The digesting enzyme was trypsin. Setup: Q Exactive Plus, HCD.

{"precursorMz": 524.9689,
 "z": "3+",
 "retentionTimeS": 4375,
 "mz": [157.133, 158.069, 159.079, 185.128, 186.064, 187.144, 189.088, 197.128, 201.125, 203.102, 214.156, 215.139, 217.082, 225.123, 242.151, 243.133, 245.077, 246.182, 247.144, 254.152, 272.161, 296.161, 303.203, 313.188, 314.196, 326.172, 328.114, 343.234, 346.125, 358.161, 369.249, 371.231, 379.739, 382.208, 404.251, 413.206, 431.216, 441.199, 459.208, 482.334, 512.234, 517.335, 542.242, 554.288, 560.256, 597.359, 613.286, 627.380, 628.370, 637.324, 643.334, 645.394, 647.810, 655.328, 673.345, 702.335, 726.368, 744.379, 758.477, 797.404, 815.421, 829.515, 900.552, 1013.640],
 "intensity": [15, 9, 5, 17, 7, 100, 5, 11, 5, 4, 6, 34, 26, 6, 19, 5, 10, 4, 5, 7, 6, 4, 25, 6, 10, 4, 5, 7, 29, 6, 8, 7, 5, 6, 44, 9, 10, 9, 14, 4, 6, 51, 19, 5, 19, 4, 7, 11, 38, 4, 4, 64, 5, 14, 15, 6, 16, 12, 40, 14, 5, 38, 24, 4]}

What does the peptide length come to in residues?
Number of residues: 15.

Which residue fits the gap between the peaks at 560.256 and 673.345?
The two peaks differ by 113.089; this matches leucine or isoleucine (L/I), residue mass 113.084.

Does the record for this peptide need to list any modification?
No modification to report.

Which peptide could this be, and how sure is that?
TLTDELAALQITGVK 99%

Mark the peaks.
246.18 -> y2+; 303.20 -> y3+; 404.25 -> y4+; 517.34 -> y5+; 645.39 -> y6+; 758.48 -> y7+; 379.74 -> y7++; 829.52 -> y8+; 900.55 -> y9+; 1013.64 -> y10+; 215.14 -> b2+; 431.22 -> b4+; 560.26 -> b5+; 673.35 -> b6+; 744.38 -> b7+; 815.42 -> b8+; 627.38 -> y6-H2O+; 628.37 -> y6-NH3+; 314.20 -> y6-H2O++; 371.23 -> y7-NH3++; 197.13 -> b2-H2O+; 413.21 -> b4-H2O+; 542.24 -> b5-H2O+; 655.33 -> b6-H2O+; 726.37 -> b7-H2O+; 797.40 -> b8-H2O+; 187.14 -> a2+; 157.13 -> internal LA-CO; 185.13 -> internal LA; 189.09 -> internal TD-CO; 214.16 -> internal LQ-CO; 217.08 -> internal TD; 225.12 -> internal EL-H2O; 242.15 -> internal LQ; 243.13 -> internal EL; 245.08 -> internal DE; 254.15 -> internal ITG-H2O; 272.16 -> internal ITG; 313.19 -> internal ALQ; 328.11 -> internal TDE-H2O; 346.13 -> internal TDE; 358.16 -> internal DEL; 369.25 -> internal LAAL; 459.21 -> internal LTDE

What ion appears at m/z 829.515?
At m/z 829.515 the ion is y8+, which denotes the last 8 residues (ALQITGVK), charge 1+.

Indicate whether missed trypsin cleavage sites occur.
None present.

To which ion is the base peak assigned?
Identity of m/z 187.144: a2+ - the first 2 residues (TL), charge 1+, minus CO.

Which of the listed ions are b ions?
b2, b4, b5, b6, b7 and b8.